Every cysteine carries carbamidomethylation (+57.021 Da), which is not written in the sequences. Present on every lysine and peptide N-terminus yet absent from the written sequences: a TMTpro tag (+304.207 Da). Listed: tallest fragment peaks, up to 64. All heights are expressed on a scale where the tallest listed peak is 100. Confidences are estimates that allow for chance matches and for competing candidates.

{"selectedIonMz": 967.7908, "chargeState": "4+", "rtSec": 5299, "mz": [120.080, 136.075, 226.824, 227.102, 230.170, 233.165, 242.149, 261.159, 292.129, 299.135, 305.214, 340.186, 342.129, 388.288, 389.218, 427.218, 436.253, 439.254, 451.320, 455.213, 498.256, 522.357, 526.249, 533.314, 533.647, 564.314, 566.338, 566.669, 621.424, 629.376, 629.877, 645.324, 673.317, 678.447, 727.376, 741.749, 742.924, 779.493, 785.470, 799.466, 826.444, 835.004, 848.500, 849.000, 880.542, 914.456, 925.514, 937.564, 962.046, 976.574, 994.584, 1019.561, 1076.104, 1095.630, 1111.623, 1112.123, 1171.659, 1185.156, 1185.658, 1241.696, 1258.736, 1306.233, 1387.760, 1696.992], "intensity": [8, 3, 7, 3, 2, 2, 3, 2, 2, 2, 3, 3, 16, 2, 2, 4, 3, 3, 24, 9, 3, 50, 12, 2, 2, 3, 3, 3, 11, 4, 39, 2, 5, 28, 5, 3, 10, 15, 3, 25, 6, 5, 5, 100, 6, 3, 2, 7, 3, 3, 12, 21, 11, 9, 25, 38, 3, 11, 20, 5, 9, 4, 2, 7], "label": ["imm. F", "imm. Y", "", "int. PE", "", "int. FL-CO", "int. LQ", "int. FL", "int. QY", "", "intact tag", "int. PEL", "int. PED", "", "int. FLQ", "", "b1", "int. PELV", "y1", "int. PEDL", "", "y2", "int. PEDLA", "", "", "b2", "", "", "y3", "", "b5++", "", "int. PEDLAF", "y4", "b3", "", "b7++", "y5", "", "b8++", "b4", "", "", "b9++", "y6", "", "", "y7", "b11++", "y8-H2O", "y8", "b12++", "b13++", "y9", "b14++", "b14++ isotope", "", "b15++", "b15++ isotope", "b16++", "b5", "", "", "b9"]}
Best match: MQYVKPELVPEDLAFLQYTGGTTGVAK (very strong)
Modifications: only the fixed ones | Molecular formula: C159[13C]21H286N34[15N]6O50S | Calculated monoisotopic mass: 3867.1314 Da | Error: +0.7 ppm | Intensity explained: 90% | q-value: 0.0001 | Observed mass: 3867.134 Da

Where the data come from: Enzyme used for proteolysis: trypsin. The instrument in this experiment was Orbitrap Fusion Lumos.